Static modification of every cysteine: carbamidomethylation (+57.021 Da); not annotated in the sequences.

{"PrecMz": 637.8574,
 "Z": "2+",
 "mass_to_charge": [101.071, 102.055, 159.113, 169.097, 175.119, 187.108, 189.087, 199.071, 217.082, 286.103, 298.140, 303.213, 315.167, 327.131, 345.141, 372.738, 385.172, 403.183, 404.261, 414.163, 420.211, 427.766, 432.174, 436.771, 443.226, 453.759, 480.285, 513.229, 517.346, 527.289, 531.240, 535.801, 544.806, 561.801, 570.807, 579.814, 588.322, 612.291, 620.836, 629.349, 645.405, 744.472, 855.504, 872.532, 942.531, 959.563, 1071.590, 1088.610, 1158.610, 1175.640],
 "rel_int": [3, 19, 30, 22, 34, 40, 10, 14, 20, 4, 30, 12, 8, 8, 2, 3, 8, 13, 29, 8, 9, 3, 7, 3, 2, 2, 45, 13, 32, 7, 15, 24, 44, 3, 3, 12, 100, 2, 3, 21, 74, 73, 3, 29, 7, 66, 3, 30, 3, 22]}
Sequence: VSESQVQLTKR [99%]
Mods: none; Error: +1.0 ppm; Intensity explained: 95%; Order not shown by the fragments: none
Interpreted peaks:
175.119: y1 +R
303.213: y2 +K
404.261: y3 +T
517.346: y4 +L
645.405: y5 +Q
744.472: y6 +V
372.738: y6++
872.532: y7 +Q
436.771: y7++
959.563: y8 +S
480.285: y8++
1088.610: y9 +E
544.806: y9++
1175.640: y10 +S
588.322: y10++
187.108: b2 +VS
403.183: b4 +ES
531.240: b5 +Q
855.504: y7-NH3
427.766: y7-H2O++
942.531: y8-NH3
535.801: y9-H2O++
1158.610: y10-NH3
579.814: y10-NH3++
169.097: b2-H2O
298.140: b3-H2O
385.172: b4-H2O
513.229: b5-H2O
159.113: a2
629.349: precursor-NH3++
189.087: SE-CO internal
199.071: SE-H2O internal
217.082: SE internal
315.167: SQV internal
327.131: ESQ-H2O internal
345.141: ESQ internal
432.174: SESQ internal
443.226: SQVQ internal
101.071: Imm-Q
102.055: Imm-E

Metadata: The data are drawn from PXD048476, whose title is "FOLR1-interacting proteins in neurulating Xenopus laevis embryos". The sample analysed here came from Xenopus laevis. Proteins were proteolysed with trypsin. Source instrument: Q Exactive.